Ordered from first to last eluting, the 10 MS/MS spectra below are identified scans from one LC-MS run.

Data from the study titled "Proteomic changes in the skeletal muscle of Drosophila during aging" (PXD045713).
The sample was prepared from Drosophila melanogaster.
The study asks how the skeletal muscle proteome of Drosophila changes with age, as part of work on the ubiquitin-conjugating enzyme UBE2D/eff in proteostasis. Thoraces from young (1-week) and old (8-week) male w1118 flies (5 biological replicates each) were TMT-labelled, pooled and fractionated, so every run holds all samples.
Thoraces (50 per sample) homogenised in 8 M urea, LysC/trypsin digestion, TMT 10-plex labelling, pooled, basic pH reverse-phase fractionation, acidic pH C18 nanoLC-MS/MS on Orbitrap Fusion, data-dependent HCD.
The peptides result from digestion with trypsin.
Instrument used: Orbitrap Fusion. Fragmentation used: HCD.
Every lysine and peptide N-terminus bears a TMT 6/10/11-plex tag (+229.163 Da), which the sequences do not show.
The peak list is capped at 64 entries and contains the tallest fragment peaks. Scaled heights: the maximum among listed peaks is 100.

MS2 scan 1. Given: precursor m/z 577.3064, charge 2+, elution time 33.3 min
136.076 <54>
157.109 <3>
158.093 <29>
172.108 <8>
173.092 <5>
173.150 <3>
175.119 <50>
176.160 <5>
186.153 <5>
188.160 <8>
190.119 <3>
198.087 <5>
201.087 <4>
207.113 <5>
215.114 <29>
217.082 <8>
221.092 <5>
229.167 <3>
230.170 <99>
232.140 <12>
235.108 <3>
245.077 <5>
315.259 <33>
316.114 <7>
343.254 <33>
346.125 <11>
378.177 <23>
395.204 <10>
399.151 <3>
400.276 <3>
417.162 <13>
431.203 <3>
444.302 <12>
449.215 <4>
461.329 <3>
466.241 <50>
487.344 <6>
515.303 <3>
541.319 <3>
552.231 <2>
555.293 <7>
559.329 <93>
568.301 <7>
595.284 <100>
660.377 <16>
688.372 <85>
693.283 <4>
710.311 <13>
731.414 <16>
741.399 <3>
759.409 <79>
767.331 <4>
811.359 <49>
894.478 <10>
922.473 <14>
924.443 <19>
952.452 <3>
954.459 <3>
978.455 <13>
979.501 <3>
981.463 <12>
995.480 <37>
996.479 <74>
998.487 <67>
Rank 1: ITDEAYGR
Reliability: very high
PTMs: only the fixed ones
Formula: C47[13C]4H81N12[15N]O17
Calculated mass: 1152.5978 Da
Backbone bonds with an ion: 7 of 7
What each peak is: 595.284 [y5] | 230.170 [cleaved tag] | 559.329 [b3] | 688.372 [b4] | 759.409 [b5] | 136.076 [imm Y] | 175.119 [y1] | 466.241 [y4] | 811.359 [y7] | 343.254 [b1] | 315.259 [a1] | 215.114 [y2-17] | 158.093 [y1-17] | 378.177 [y3-17] | 660.377 [a4] | 731.414 [a5] | 922.473 [b6] | 417.162 [internal TDEA] | 710.311 [y6] | 444.302 [b2] | 232.140 [y2] | 346.125 [internal TDE] | 395.204 [y3] | 894.478 [a6] | 217.082 [internal TD] | 568.301 [precursor-18^2] | 316.114 [internal DEA] | 173.092 [internal EA-28] | 245.077 [internal DE] | 221.092 [internal YG] | 207.113 [internal AY-28] | 449.215 [y4-17] | 201.087 [internal EA] | 693.283 [y6-17] | 979.501 [b7] | 741.399 [b5-18] | 157.109 [y1-18] | 541.319 [b3-18] | 235.108 [internal AY]

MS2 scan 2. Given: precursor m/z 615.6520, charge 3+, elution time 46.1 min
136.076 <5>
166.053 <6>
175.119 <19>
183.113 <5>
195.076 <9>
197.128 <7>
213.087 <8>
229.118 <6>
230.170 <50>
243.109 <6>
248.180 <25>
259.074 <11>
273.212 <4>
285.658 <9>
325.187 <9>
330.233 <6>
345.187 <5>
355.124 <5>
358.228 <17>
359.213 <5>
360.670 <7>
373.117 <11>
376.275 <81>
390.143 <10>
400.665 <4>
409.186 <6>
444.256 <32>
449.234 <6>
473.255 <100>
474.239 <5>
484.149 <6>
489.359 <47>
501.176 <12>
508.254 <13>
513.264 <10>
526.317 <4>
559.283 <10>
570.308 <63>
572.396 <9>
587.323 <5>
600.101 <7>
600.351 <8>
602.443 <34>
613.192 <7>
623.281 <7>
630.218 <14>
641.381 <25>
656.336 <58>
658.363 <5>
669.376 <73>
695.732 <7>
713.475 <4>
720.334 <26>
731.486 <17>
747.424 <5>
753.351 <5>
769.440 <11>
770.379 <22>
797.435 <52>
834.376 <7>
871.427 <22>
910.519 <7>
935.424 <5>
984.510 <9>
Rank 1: QDPVQLTNPDVSM[+15.9949]R
Reliability: very high
PTMs: oxidation on M13
Formula: C74[13C]4H130N21[15N]O27S
Calculated mass: 1843.9301 Da
Backbone bonds with an ion: 12 of 13
What each peak is: 473.255 [b2] | 669.376 [b4] | 570.308 [b3] | 656.336 [y6-64] | 797.435 [b5] | 230.170 [cleaved tag] | 444.256 [y4-64] | 720.334 [y6] | 641.381 [a4] | 770.379 [y7-64] | 871.427 [y8-64] | 175.119 [y1] | 358.228 [b1] | 508.254 [y4] | 769.440 [a5] | 559.283 [y5-64] | 984.510 [y9-64] | 325.187 [internal PVQ] | 360.670 [y6^2] | 623.281 [y5] | 834.376 [y7] | 910.519 [b6] | 330.233 [a1] | 409.186 [y3] | 935.424 [y8] | 345.187 [y3-64]

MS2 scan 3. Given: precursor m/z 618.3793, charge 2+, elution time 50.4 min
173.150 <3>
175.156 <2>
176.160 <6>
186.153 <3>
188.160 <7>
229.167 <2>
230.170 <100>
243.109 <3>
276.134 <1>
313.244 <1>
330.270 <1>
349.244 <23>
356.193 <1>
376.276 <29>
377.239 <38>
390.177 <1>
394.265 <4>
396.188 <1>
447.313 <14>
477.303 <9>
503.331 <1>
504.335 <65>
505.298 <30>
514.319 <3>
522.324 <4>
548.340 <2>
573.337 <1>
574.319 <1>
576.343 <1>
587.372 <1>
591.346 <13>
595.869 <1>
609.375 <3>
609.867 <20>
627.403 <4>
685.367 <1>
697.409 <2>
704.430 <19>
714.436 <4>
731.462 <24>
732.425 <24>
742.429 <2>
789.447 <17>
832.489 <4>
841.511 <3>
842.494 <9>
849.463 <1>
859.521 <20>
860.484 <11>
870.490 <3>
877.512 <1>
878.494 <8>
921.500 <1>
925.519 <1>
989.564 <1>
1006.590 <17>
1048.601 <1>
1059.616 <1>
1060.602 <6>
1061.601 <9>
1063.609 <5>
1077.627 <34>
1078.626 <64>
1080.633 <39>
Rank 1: FQNIGAK
Reliability: high
PTMs: only the fixed ones
Formula: C51[13C]8H96N12[15N]2O14
Calculated mass: 1234.7440 Da
Backbone bonds with an ion: 5 of 6
What each peak is: 230.170 [cleaved tag] | 504.335 [y3] | 377.239 [b1] | 505.298 [b2] | 376.276 [y1] | 732.425 [b4] | 731.462 [y5] | 349.244 [a1] | 859.521 [y6] | 609.867 [precursor-17^2] | 704.430 [a4] | 789.447 [b5] | 447.313 [y2] | 591.346 [a3] | 860.484 [b6] | 477.303 [a2] | 842.494 [y6-17] | 832.489 [a6] | 714.436 [y5-17] | 609.375 [precursor-18^2] | 243.109 [internal QN] | 356.193 [internal QNI]

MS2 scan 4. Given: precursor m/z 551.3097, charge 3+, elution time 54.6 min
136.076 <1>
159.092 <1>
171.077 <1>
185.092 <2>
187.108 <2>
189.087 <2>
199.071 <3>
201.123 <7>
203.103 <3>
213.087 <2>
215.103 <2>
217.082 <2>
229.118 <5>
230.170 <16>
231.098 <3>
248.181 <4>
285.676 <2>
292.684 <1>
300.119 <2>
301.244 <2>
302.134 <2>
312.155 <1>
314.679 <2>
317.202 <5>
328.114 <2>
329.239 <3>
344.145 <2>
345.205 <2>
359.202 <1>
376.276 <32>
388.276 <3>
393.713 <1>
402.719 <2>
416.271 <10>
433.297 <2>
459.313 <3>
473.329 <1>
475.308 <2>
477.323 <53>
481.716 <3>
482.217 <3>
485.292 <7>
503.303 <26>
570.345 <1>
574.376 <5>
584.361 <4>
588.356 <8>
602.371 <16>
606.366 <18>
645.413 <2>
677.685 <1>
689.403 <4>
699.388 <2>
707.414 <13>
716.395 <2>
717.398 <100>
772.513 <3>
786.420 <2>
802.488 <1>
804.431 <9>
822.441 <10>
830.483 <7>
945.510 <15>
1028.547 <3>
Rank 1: SVSVDIDTETK
Reliability: very high
PTMs: only the fixed ones
Formula: C65[13C]8H124N14[15N]2O26
Calculated mass: 1650.9082 Da
Backbone bonds with an ion: 10 of 10
What each peak is: 717.398 [b5] | 477.323 [y2] | 376.276 [y1] | 503.303 [b3] | 606.366 [y3] | 230.170 [cleaved tag] | 602.371 [b4] | 945.510 [b7] | 707.414 [y4] | 416.271 [b2] | 822.441 [y5] | 804.431 [y5-18] | 588.356 [y3-18] | 201.123 [internal DI-28] | 485.292 [b3-18] | 830.483 [b6] | 229.118 [internal DI] | 317.202 [b1] | 574.376 [a4] | 584.361 [b4-18] | 689.403 [y4-18] | 203.103 [internal TE-28] | 199.071 [internal DT-18] | 388.276 [a2] | 231.098 [internal TE] | 459.313 [y2-18] | 1028.547 [b8-18] | 213.087 [internal TE-18] | 215.103 [internal VD] | 699.388 [b5-18] | 217.082 [internal DT] | 189.087 [internal DT-28] | 345.205 [y4-18^2] | 302.134 [internal SVD] | 344.145 [internal DID] | 402.719 [y5-18^2] | 475.308 [a3] | 187.108 [internal VS] | 802.488 [a6]

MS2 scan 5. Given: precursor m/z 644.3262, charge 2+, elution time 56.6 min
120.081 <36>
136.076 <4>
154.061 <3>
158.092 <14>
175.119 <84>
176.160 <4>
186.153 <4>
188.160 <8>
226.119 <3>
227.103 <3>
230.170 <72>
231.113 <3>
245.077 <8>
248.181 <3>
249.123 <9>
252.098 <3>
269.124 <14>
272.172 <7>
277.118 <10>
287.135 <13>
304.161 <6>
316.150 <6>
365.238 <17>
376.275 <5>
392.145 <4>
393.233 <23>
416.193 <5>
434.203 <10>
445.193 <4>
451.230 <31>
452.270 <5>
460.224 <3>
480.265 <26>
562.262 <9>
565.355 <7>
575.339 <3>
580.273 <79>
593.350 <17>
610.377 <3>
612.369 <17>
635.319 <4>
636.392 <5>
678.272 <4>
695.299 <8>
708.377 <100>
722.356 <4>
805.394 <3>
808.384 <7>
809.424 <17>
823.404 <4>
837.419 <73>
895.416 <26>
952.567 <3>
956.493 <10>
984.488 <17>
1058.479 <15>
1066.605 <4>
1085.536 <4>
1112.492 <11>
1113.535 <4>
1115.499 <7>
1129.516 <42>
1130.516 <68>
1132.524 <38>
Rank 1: YSLDEFER
Reliability: very high
PTMs: only the fixed ones
Formula: C55[13C]4H87N12[15N]O19
Calculated mass: 1286.6346 Da
Backbone bonds with an ion: 7 of 7
What each peak is: 708.377 [b4] | 175.119 [y1] | 580.273 [y4] | 837.419 [b5] | 230.170 [cleaved tag] | 120.081 [imm F] | 451.230 [y3] | 480.265 [b2] | 895.416 [y7] | 393.233 [b1] | 984.488 [b6] | 809.424 [a5] | 593.350 [b3] | 365.238 [a1] | 158.092 [y1-17] | 287.135 [y2-17] | 956.493 [a6] | 277.118 [internal EF] | 434.203 [y3-17] | 562.262 [y4-18] | 249.123 [internal EF-28] | 695.299 [y5] | 245.077 [internal DE] | 565.355 [a3] | 808.384 [y6] | 304.161 [y2] | 316.150 [internal SLD] | 452.270 [a2] | 1113.535 [b7] | 635.319 [precursor-18^2] | 678.272 [y5-17] | 136.076 [imm Y] | 445.193 [internal SLDE] | 1085.536 [a7] | 392.145 [internal DEF] | 575.339 [b3-18]

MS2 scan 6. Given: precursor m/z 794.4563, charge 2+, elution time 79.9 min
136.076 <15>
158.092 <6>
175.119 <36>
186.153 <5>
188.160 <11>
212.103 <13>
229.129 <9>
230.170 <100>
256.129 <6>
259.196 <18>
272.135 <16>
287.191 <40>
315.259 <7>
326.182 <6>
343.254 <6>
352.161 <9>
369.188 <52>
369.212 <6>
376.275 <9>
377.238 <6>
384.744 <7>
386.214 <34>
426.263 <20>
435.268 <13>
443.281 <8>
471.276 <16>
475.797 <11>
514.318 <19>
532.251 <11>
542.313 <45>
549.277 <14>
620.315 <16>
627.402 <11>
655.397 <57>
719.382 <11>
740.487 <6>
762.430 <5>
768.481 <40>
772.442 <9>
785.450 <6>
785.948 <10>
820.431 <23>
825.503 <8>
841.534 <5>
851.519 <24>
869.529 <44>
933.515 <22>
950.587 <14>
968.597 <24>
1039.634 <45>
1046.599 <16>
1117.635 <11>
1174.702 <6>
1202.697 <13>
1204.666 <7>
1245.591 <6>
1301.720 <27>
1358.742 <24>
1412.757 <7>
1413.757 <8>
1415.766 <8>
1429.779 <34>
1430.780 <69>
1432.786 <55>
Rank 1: GPSALLTVAYPNR
Reliability: very high
PTMs: only the fixed ones
Formula: C69[13C]4H119N18[15N]O20
Calculated mass: 1586.8983 Da
Backbone bonds with an ion: 11 of 12
What each peak is: 230.170 [cleaved tag] | 655.397 [b5] | 369.188 [y3-17] | 1039.634 [b9] | 542.313 [b4] | 869.529 [b7] | 287.191 [b1] | 768.481 [b6] | 175.119 [y1] | 386.214 [y3] | 1301.720 [y12] | 851.519 [b7-18] | 968.597 [b8] | 820.431 [y7] | 933.515 [y8] | 514.318 [a4] | 259.196 [a1] | 272.135 [y2-17] | 471.276 [b3] | 620.315 [y5] | 1046.599 [y9] | 136.076 [imm Y] | 549.277 [y4] | 950.587 [b8-18] | 212.103 [internal PN] | 1202.697 [b10] | 627.402 [a5] | 719.382 [y6] | 1117.635 [y10] | 532.251 [y4-17] | 785.948 [precursor-17^2] | 443.281 [a3] | 1204.666 [y11] | 785.450 [precursor-18^2] | 158.092 [y1-17] | 256.129 [internal PSA] | 369.212 [internal PSAL] | 740.487 [a6] | 1174.702 [a10] | 841.534 [a7]

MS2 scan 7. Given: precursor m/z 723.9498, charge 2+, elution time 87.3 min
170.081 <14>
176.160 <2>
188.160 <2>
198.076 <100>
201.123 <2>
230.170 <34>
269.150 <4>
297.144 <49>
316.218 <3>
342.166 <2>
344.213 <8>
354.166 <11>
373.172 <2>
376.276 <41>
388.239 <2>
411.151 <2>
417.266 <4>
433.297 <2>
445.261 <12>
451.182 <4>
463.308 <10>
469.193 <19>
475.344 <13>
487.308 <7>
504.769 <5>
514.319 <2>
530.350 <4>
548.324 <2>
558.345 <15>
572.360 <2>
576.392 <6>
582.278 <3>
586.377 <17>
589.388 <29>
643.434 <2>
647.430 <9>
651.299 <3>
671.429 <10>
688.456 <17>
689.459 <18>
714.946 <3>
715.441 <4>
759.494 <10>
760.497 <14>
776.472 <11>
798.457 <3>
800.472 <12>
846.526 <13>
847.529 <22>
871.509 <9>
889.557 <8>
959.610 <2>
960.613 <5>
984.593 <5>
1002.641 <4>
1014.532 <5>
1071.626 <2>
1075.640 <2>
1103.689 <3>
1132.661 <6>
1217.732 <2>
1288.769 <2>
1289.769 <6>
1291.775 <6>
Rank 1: NTLIEALSK
Reliability: very high
PTMs: only the fixed ones
Formula: C59[13C]8H117N13[15N]2O19
Calculated mass: 1445.8859 Da
Backbone bonds with an ion: 8 of 8
What each peak is: 376.276 [y1] | 230.170 [cleaved tag] | 558.345 [b3] | 445.261 [b2] | 800.472 [b5] | 776.472 [y5] | 463.308 [y2] | 671.429 [b4] | 871.509 [b6] | 647.430 [y4] | 344.213 [b1] | 889.557 [y6] | 576.392 [y3] | 984.593 [b7] | 715.441 [precursor-17^2] | 417.266 [a2] | 530.350 [a3] | 1002.641 [y7] | 1103.689 [y8] | 714.946 [precursor-18^2] | 316.218 [a1] | 643.434 [a4] | 1071.626 [b8]

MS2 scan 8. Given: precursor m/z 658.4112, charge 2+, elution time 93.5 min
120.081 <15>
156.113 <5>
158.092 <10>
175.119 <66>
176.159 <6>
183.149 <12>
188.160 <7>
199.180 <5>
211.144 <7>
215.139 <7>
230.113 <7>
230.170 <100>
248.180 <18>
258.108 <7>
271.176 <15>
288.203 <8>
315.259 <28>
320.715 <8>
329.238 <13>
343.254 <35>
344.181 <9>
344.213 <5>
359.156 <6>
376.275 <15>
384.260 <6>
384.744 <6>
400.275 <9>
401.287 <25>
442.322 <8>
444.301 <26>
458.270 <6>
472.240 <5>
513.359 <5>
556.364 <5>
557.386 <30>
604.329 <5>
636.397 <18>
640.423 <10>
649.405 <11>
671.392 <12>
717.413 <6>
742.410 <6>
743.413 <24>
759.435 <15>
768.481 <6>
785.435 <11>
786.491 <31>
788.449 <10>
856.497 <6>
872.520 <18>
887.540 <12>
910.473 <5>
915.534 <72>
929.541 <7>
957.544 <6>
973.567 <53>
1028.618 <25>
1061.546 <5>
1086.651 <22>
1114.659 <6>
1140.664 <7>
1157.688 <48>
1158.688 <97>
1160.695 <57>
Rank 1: LTLTQELLR
Reliability: very high
PTMs: only the fixed ones
Formula: C56[13C]4H107N14[15N]O17
Calculated mass: 1314.8074 Da
Backbone bonds with an ion: 7 of 8
What each peak is: 230.170 [cleaved tag] | 915.534 [b6] | 175.119 [y1] | 973.567 [y8] | 343.254 [b1] | 786.491 [b5] | 557.386 [b3] | 315.259 [a1] | 444.301 [b2] | 401.287 [y3] | 1028.618 [b7] | 872.520 [y7] | 271.176 [y2-17] | 759.435 [y6] | 887.540 [a6] | 649.405 [precursor-18^2] | 158.092 [y1-17] | 640.423 [b4-18] | 288.203 [y2] | 215.139 [internal TL] | 230.113 [internal TQ] | 258.108 [internal QE] | 359.156 [internal TQE] | 768.481 [b5-18] | 742.410 [y6-17] | 384.260 [y3-17] | 472.240 [internal LTQE]

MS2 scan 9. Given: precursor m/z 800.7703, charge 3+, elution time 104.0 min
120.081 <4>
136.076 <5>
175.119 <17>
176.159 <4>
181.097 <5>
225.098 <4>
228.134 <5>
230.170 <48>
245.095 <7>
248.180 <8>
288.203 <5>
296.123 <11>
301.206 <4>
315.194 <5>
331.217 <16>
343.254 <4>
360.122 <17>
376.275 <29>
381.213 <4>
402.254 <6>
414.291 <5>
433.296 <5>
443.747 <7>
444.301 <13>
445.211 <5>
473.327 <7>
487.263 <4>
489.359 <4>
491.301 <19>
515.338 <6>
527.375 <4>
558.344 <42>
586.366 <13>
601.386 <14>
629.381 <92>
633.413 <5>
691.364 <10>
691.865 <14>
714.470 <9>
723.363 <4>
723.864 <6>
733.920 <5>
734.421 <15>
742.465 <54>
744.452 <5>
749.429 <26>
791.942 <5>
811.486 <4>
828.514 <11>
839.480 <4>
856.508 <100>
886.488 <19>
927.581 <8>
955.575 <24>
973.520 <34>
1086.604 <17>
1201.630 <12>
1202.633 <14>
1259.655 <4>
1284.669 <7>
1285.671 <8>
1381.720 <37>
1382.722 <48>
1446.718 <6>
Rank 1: TLNALNVPM[+15.9949]DISHYNALLR
Reliability: very high
PTMs: oxidation on M9
Formula: C103[13C]4H175N28[15N]O31S
Calculated mass: 2399.2834 Da
Backbone bonds with an ion: 15 of 18
What each peak is: 856.508 [b6] | 629.381 [b4] | 742.465 [b5] | 230.170 [cleaved tag] | 1382.722 [y12-64 M+1] | 558.344 [b3] | 1381.720 [y12-64] | 973.520 [y8] | 749.429 [y6] | 955.575 [b7] | 886.488 [y7] | 1086.604 [y9] | 175.119 [y1] | 360.122 [internal PM[+15.9949]D] | 331.217 [b1] | 691.865 [y12-64^2 M+1] | 601.386 [a4] | 1202.633 [y10 M+1] | 444.301 [b2] | 586.366 [y5] | 1201.630 [y10] | 828.514 [a6] | 691.364 [y12-64^2] | 714.470 [a5] | 1285.671 [y11-64 M+1] | 927.581 [a7] | 245.095 [internal PM[+15.9949]] | 443.747 [y7^2] | 1284.669 [y11-64] | 723.864 [y12^2 M+1] | 228.134 [internal LN] | 136.076 [imm Y] | 288.203 [y2] | 225.098 [internal SH] | 839.480 [b6-17] | 487.263 [y8^2] | 723.363 [y12^2]

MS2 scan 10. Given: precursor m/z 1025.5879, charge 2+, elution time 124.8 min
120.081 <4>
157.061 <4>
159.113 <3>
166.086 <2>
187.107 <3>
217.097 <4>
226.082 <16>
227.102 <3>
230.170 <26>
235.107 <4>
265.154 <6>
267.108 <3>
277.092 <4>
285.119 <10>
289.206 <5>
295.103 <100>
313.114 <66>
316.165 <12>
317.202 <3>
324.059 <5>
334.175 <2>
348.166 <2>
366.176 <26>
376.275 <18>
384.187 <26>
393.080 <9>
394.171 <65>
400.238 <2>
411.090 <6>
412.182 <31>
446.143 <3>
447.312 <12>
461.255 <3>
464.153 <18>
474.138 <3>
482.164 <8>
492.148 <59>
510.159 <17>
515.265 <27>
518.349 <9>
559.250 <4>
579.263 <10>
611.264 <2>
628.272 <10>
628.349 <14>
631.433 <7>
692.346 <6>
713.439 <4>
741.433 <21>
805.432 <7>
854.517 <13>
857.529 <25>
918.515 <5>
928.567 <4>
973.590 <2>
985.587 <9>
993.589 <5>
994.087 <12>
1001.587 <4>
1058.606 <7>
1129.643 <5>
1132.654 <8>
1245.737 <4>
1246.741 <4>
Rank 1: SM[+15.9949]DLLLFGAPELAAK
Reliability: very high
PTMs: oxidation on M2
Formula: C88[13C]8H158N18[15N]2O26S
Calculated mass: 2049.1586 Da
Backbone bonds with an ion: 12 of 14
What each peak is: 515.265 [b3-64] | 230.170 [cleaved tag] | 857.529 [y6] | 741.433 [b5-64] | 376.275 [y1] | 628.349 [b4-64] | 854.517 [b6-64] | 447.312 [y2] | 579.263 [b3] | 985.587 [y8] | 518.349 [y3] | 1132.654 [y9] | 805.432 [b5] | 1058.606 [b8-64] | 631.433 [y4] | 692.346 [b4] | 918.515 [b6] | 993.589 [precursor-64^2] | 289.206 [a1] | 1129.643 [b9-64] | 928.567 [y7] | 1001.587 [b7-64] | 1246.741 [y10 M+1] | 120.081 [imm F] | 1245.737 [y10] | 317.202 [b1] | 400.238 [b2-64]